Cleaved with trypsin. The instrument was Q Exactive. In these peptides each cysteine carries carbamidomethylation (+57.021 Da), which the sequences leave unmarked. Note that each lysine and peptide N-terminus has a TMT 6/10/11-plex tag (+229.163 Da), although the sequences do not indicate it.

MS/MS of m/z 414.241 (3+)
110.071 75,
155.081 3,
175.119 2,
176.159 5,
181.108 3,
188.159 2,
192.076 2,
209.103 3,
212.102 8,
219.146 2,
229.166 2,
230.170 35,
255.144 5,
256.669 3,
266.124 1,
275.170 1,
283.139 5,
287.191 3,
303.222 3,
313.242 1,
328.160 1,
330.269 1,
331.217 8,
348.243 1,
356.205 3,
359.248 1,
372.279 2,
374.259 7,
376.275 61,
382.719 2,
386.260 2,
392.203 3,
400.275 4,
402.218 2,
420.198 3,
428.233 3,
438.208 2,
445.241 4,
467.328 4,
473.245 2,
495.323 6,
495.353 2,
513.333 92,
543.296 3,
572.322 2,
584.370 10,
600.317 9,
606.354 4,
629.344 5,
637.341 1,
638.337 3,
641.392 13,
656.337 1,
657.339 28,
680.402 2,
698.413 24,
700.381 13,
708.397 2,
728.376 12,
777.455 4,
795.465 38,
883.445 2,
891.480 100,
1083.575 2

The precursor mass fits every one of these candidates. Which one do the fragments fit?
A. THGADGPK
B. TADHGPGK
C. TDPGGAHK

The answer is TDPGGAHK, option C.

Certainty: 99%
Annotated peaks:
110.071,immonium H
155.081,PG internal
181.108,AH-CO internal
209.103,AH internal
212.102,PGG internal
230.170,tag ion
266.124,GAH internal
283.139,PGGA internal
303.222,a1
331.217,b1
359.248,y1-NH3
376.275,y1
420.198,PGGAH internal
428.233,b2-H2O
495.323,y2-H2O
513.333,y2
543.296,b3
572.322,a4
584.370,y3
600.317,b4
629.344,a5
641.392,y4
657.339,b5
698.413,y5
700.381,a6
728.376,b6
795.465,y6